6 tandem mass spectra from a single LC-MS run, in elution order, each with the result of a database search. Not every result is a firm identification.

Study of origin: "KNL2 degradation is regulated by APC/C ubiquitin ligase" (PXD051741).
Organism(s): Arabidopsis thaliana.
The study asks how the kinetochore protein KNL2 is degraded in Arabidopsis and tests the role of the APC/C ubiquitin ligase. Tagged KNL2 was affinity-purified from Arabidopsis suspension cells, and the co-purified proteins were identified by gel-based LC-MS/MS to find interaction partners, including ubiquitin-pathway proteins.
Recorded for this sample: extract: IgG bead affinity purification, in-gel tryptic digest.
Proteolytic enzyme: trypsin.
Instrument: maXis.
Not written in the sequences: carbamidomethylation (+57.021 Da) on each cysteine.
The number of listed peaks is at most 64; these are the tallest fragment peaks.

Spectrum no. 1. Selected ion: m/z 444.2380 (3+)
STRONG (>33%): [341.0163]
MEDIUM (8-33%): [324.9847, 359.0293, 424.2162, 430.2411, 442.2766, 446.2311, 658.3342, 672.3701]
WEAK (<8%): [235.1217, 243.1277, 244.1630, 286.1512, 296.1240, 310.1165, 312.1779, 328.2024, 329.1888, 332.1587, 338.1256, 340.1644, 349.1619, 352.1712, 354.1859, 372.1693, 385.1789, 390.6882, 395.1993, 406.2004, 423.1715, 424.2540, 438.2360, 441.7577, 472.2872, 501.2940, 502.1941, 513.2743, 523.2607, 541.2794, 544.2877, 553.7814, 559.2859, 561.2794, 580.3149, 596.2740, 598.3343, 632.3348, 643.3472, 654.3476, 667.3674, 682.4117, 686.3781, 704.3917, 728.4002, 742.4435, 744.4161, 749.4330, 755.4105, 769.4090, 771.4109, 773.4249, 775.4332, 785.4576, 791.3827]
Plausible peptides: {"QVSPFIPHNYK as its M+1 isotope": "35%"}
Observed mass: 1329.692 Da (M+1 peak)
Fragment ions:
424.2162: y3
561.2794: y4
658.3342: y5
771.4109: y6
559.2859: b5
672.3701: b6
769.4090: b7
395.1993: b4-NH3
541.2794: b5-H2O
438.2360: prec-NH3(3+)

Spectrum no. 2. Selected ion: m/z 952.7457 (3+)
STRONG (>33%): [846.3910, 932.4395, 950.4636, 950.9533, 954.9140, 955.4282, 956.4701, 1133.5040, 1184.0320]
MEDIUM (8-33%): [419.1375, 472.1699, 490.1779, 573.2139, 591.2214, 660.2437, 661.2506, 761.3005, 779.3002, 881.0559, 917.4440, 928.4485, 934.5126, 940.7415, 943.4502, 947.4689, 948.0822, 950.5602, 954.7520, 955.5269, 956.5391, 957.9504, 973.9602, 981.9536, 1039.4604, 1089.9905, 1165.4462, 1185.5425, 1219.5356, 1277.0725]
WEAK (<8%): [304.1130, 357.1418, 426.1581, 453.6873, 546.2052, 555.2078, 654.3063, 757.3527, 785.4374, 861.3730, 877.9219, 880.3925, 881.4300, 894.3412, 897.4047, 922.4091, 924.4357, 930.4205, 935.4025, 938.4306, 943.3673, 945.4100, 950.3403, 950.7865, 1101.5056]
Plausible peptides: {"DTSDATSTDN[Deamidated]GVPESAEKPVQM[Oxidation]ETDSK": "90%"}
Observed mass: 2855.215 Da
Fragment ions:
654.3063: y11(2+)
846.3910: y15(2+)
924.4357: y17(2+)
981.9536: y18(2+)
1039.4604: y19(2+)
1089.9905: y20(2+)
1133.5040: y21(2+)
1184.0320: y22(2+)
1219.5356: y23(2+)
1277.0725: y24(2+)
304.1130: b3
419.1375: b4
490.1779: b5
591.2214: b6
779.3002: b8
894.3412: b9
1165.4462: b12
935.4025: y8-H2O
1101.5056: y21-CH4SO(2+)
472.1699: b5-H2O
573.2139: b6-H2O
660.2437: b7-H2O
761.3005: b8-H2O

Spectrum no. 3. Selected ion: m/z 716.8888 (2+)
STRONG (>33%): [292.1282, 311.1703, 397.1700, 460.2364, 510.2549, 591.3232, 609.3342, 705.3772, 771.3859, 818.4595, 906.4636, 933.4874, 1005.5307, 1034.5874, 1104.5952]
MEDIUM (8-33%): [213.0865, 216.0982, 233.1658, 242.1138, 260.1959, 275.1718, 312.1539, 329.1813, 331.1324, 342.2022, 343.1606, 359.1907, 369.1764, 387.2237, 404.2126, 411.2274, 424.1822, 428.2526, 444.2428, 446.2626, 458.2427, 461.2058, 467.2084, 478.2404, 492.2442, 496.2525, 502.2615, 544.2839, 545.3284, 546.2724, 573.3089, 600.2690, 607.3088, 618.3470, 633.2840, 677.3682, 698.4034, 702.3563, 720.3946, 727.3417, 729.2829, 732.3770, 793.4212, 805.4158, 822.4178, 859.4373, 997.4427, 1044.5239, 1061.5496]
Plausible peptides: {"NTLVVTEMVADIK": "99%"}
Observed mass: 1431.763 Da
Fragment ions:
260.1959: y2
446.2626: y4
545.3284: y5
805.4158: y7
906.4636: y8
1005.5307: y9
1104.5952: y10
609.3342: y11(2+)
216.0982: b2
329.1813: b3
428.2526: b4
544.2839: y10-NH3(2+)
311.1703: b3-H2O
312.1539: b3-NH3
411.2274: b4-NH3
461.2058: int. VTEM

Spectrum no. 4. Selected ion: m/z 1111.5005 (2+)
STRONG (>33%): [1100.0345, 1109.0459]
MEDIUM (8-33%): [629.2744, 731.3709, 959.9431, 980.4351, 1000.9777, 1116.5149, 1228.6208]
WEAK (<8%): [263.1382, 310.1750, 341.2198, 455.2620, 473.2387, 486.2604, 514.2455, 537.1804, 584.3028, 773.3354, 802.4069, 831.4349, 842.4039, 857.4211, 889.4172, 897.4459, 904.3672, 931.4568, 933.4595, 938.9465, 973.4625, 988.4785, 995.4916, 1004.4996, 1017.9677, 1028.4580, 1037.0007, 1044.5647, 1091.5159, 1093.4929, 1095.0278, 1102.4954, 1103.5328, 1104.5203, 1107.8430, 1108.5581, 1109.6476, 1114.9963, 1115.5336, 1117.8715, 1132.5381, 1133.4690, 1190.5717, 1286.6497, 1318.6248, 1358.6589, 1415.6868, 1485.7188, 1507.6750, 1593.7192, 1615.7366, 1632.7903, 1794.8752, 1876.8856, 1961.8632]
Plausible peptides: {"TSDPLDGSMQTEESDRPLPF": "90%"}
Observed mass: 2220.986 Da
Fragment ions:
263.1382: y2
831.4349: y7
1190.5717: y10
1318.6248: y11
1593.7192: y14
959.9431: y17(2+)
514.2455: b5
629.2744: b6
773.3354: b8
904.3672: b9
1133.4690: b11
980.4351: b18(2+)
455.2620: y4-H2O
1102.4954: prec-H2O(2+)

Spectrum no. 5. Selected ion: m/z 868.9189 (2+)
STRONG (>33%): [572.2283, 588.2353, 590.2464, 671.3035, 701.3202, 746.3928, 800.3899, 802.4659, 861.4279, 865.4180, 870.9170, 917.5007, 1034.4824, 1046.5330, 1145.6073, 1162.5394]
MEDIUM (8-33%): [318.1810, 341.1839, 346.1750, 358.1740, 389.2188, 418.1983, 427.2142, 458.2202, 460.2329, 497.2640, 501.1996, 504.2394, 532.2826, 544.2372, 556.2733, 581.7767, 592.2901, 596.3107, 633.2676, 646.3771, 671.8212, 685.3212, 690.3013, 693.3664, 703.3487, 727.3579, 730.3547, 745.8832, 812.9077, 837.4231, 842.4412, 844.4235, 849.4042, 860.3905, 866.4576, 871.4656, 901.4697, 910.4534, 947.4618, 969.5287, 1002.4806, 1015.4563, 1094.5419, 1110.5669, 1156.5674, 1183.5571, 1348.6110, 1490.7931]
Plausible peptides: {"FGLADAQSFVLSGSHSN": "99%"}
Observed mass: 1735.823 Da
Fragment ions:
501.1996: y5
588.2353: y6
701.3202: y7
800.3899: y8
947.4618: y9
1034.4824: y10
1162.5394: y11
581.7767: y11(2+)
1348.6110: y13
318.1810: b3
389.2188: b4
504.2394: b5
703.3487: b7
685.3212: b7-H2O
860.3905: prec-NH3(2+)

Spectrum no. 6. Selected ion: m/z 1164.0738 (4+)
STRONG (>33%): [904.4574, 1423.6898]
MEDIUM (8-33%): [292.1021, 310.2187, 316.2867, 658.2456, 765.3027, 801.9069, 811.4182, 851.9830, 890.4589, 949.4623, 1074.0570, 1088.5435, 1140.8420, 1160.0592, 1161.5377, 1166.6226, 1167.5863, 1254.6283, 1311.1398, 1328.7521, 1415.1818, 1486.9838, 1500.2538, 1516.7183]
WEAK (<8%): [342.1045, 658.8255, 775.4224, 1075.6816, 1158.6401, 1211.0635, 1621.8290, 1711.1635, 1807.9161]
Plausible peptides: no confident match
Observed mass: 4652.266 Da